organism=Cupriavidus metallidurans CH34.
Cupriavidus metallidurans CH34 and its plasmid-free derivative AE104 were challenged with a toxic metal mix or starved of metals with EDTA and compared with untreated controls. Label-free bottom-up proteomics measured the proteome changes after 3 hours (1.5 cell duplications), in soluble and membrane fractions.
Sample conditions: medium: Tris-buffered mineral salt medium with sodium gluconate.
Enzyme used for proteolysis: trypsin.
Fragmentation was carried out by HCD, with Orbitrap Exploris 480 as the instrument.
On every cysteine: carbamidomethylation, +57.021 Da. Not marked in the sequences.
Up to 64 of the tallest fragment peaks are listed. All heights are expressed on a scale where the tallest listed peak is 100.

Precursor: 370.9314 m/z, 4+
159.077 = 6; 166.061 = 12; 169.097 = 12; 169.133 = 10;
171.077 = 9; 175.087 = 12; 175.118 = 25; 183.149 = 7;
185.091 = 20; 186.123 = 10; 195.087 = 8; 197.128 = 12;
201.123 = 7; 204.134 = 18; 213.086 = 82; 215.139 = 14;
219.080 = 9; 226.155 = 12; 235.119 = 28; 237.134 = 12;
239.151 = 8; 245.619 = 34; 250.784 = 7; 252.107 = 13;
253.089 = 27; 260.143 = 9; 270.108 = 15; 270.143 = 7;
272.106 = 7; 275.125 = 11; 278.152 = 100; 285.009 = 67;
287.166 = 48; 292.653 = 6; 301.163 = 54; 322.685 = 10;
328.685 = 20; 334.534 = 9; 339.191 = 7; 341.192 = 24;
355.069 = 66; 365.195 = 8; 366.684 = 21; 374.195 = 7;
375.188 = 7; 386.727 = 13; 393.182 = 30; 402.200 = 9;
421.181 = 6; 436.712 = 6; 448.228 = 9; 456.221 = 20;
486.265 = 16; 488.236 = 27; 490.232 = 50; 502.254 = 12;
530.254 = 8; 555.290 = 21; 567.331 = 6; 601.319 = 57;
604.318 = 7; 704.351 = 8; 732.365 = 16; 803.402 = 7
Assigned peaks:
* 278.152 = y2
* 393.182 = y3
* 490.232 = y4
* 245.619 = y4^2+
* 237.134 = b2
* 374.195 = b3
* 488.236 = b4
* 601.319 = b5
* 301.163 = b5^2+
* 732.365 = b6
* 366.684 = b6^2+
* 803.402 = b7
* 402.200 = b7^2+
* 260.143 = y2-18
* 292.653 = b5-17^2+
* 436.712 = b8-18^2+
* 365.195 = int HNL
* 502.254 = int HHNL
Assignment: VHHNLMASTPDMK
Conf.: 0.99
Could also be: none in contention
PTMs: none
Calculated mass: 1479.6963 Da
Mass error: +0.2 ppm
Protein match: Bifunctional chorismate mutase/prephenate dehydratase (pheA, Q1LQH4)
Species: Cupriavidus metallidurans